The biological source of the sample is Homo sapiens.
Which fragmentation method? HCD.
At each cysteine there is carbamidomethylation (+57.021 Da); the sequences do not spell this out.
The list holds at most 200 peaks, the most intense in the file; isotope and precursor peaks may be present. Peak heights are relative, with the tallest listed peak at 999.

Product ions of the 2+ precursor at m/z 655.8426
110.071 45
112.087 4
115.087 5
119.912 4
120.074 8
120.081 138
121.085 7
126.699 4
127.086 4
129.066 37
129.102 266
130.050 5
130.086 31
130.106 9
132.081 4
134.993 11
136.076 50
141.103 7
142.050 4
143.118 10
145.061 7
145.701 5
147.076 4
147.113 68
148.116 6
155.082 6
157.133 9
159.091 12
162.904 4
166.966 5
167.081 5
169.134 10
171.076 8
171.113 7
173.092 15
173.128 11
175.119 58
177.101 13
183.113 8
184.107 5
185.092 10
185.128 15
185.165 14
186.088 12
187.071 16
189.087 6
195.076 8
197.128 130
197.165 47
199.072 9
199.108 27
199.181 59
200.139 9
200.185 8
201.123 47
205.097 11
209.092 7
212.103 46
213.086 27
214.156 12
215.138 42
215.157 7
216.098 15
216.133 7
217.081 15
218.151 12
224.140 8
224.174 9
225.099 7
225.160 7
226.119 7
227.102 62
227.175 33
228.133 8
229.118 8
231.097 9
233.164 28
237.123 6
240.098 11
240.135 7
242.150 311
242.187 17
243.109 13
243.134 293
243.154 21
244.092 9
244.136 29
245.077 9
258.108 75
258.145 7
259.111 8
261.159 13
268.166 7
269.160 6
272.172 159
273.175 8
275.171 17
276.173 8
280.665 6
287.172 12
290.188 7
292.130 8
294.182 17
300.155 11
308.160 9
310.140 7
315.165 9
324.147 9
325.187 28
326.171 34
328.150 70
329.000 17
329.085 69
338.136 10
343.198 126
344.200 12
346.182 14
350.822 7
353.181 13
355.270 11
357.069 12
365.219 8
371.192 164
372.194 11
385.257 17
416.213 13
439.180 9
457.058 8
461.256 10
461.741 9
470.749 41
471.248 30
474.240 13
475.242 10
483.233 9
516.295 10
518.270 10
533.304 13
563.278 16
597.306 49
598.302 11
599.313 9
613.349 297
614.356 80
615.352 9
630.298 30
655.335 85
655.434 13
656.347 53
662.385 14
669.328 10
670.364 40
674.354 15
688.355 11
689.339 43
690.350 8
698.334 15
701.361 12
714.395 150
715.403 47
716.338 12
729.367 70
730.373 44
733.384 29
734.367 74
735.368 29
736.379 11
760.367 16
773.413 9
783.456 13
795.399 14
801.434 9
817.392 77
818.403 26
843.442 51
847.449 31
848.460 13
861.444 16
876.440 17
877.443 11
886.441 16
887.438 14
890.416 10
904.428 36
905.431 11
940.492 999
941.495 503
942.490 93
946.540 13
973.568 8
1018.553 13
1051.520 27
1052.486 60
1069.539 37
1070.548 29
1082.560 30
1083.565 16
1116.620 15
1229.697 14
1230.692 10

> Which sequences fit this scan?
- GALEPETPMLPR: high

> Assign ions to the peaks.
y1 (175.119), y2 (272.172), y3 (385.257), y4 (516.295), y5 (613.349), y6 (714.395), y7 (843.442), y8 (940.492), y8 2+ (470.749), y9 (1069.539), b2 (129.066), b3 (242.150), b4 (371.192), b7 (698.334), y8-H2O 2+ (461.741), y9-H2O (1051.520), b3-H2O (224.140), b4-H2O (353.181), a3 (214.156), a4 (343.198), internal-AL-CO (157.133), internal-TP-CO (171.113), internal-AL (185.128), internal-TP (199.108), internal-EP-H2O (209.092), internal-ET-H2O (213.086), internal-LE-CO (215.138), internal-EP (227.102), internal-ET (231.097), internal-LE (243.134), internal-PET-H2O (310.140), internal-PET (328.150), internal-PETPML (669.328), immonium R-NH3 (112.087), internal-LE isotope (244.136), y2 isotope (273.175), a4 isotope (344.200), b4 isotope (372.194), y8 2+ isotope (471.248), y5 isotope (614.356), y6 isotope (715.403), y8 isotope (941.495), y8 2nd isotope (942.490), y9 isotope (1070.548)

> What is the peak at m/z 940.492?
m/z 940.492 is assigned as y8, that is, the last 8 residues (PETPMLPR), charge 1+.